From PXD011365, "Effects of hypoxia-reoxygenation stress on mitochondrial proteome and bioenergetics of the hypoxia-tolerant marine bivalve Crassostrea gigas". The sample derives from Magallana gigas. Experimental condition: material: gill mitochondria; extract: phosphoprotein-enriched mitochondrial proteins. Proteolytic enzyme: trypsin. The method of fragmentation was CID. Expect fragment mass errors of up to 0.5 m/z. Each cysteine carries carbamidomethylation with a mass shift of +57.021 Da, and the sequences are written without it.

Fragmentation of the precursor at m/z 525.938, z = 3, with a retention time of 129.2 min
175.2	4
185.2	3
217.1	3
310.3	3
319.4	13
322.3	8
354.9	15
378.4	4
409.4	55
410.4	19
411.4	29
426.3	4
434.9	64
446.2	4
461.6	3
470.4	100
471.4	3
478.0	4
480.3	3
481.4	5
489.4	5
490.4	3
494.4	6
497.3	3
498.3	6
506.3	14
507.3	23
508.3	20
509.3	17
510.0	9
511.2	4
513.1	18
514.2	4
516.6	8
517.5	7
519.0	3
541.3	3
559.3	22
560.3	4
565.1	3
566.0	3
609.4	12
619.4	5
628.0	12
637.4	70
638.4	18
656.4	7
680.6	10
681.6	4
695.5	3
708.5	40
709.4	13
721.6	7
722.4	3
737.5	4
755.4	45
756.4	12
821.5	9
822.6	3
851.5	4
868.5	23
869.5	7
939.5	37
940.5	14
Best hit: SENDLPVLAIDSFR (99%)
Modifications: none | Elemental formula: C69H110N18O24 | Bond coverage: 10 of 13 | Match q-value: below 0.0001 | Order taken from the database: S1-E2, N3-D4, I10-D11
Peak annotations:
- 175.2: y1+
- 217.1: b2+
- 319.4: y5++
- 322.3: y2+
- 354.9: y6++
- 409.4: y3+
- 410.4: y3+ iso1
- 411.4: y7++
- 434.9: b8++
- 446.2: b4+
- 470.4: b9++
- 506.3: y4-H2O+
- 507.3: y4-NH3+
- 541.3: b5-H2O+
- 559.3: b5+
- 560.3: b5+ iso1
- 628.0: b12++
- 637.4: y5+
- 638.4: y5+ iso1
- 656.4: b6+
- 680.6: y12++
- 708.5: y6+
- 709.4: y6+ iso1
- 755.4: b7+
- 756.4: b7+ iso1
- 821.5: y7+
- 822.6: y7+ iso1
- 868.5: b8+
- 869.5: b8+ iso1
- 939.5: b9+
- 940.5: b9+ iso1